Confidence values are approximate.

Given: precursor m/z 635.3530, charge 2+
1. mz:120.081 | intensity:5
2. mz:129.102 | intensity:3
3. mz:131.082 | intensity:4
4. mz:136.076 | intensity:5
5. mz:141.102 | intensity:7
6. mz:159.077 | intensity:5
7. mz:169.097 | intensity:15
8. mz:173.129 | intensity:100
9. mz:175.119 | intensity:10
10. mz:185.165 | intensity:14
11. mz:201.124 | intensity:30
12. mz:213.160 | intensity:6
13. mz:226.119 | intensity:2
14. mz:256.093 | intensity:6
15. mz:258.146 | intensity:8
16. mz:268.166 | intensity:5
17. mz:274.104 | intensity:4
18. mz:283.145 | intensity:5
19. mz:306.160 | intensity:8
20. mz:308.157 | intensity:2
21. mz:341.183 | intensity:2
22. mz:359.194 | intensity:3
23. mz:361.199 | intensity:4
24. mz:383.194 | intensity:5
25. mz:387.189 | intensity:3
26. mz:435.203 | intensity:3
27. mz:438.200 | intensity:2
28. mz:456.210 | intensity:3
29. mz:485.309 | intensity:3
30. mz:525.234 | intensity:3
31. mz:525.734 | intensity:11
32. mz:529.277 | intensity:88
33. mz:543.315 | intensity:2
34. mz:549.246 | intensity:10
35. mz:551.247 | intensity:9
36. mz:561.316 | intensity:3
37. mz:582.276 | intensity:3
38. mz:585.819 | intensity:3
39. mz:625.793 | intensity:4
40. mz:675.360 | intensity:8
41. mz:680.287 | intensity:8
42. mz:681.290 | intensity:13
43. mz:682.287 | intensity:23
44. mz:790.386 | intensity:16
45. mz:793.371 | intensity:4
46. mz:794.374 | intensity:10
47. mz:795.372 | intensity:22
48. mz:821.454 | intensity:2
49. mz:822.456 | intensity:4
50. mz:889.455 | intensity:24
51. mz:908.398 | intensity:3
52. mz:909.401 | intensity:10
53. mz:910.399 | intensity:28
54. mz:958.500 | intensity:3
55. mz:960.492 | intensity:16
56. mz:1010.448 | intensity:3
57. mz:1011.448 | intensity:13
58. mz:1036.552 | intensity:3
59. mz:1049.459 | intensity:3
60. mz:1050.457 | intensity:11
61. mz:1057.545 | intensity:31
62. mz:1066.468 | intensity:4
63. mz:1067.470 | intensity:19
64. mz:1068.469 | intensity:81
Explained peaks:
y1 +R	175.119
y2 +W	361.199
y4 +SI	561.316
y5 +N	675.360
y6 +D	790.386
y7 +V	889.455
y8 +A	960.492
y9 +P	1057.545
y9 2+	529.277
y10 2+ +L	585.819
b2 +VL	213.160
a2	185.165
int PAV	268.166
int PAVD	383.194
Possible sequences:
1) VLPAVDNSIWR (prob. 99%)
Elemental formula: C58H92N16O16 | Precursor error: +2.9 ppm | Bonds covered: 9 of 10 | Neutral mass: 1268.691 Da | Order not fixed by the main ion series: S8-I9
Further peaks fit a co-eluting peptide: SLGTDLMNEMR, 2+, precursor 633.80. Ions: b2 201.124, b3 258.146, y2 306.160, b4 359.194, y3 435.203, y4 549.246, y5 680.287, y6 793.371, y7 908.398, y9 1066.468

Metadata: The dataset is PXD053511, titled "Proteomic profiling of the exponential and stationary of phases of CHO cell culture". This sample is of Cricetulus griseus origin. Recorded for this sample: strain: CHO-K1GS (non-antibody producing); material: cell pellet; medium: CD FortiCHO with 4 mM L-glutamine; treatment: cycloheximide before harvest; dose: 100 µg/ml for 5 min; time: 96 h (exponential phase). The proteins were cleaved with trypsin. Instrument: Orbitrap Eclipse, HCD.